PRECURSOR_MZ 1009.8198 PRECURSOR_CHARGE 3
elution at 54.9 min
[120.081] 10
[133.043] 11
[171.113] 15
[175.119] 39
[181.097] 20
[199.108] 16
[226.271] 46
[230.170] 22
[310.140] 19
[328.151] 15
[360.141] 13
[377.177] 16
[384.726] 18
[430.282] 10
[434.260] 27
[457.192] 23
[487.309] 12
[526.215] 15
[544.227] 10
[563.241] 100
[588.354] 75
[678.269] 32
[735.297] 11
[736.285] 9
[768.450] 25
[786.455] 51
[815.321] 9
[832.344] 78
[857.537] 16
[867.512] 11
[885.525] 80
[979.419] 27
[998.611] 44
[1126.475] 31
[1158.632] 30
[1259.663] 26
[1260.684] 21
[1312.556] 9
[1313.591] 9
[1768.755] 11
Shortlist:
1. [TMT6plex]-SLGTPTVIC[Carbamidomethyl]TPTEESVFFPGN[Deamidated]GESDR: 99%
Mass error: -0.2 ppm; Intensity explained: 85%; Cleavages seen: 17 of 25; Order not shown by the fragments: S1-L2, P5-T6, P11-E14, S15-V16, G22-E23, S24-D25
Annotated peaks:
- imm F, 120.081
- imm C(cam), 133.043
- int. LG, 171.113
- y1, 175.119
- int. TP-18, 181.097
- int. TP, 199.108
- whole tag, 230.170
- int. PTE-18, 310.140
- int. PTE, 328.151
- int. TEE, 360.141
- y3, 377.177
- b2, 430.282
- int. PTEE, 457.192
- b3, 487.309
- int. PTEES, 544.227
- y5, 563.241
- b4, 588.354
- y6, 678.269
- y7, 735.297
- b6-18, 768.450
- b6, 786.455
- y8-17, 815.321
- y8, 832.344
- b7-18, 867.512
- b7, 885.525
- y9, 979.419
- b8, 998.611
- y10, 1126.475
- b9, 1158.632
- b10, 1259.663
- y12, 1312.556
- y16, 1768.755

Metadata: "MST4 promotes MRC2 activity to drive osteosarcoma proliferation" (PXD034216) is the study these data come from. Source organism: Homo sapiens. The sample: strain: SaOS-2; material: osteosarcoma cells; tmt mix: MST4 overexpression and empty vector control, three replicates each. Proteins were subjected to digestion with trypsin. Instrument: Orbitrap Fusion (fragmentation by HCD).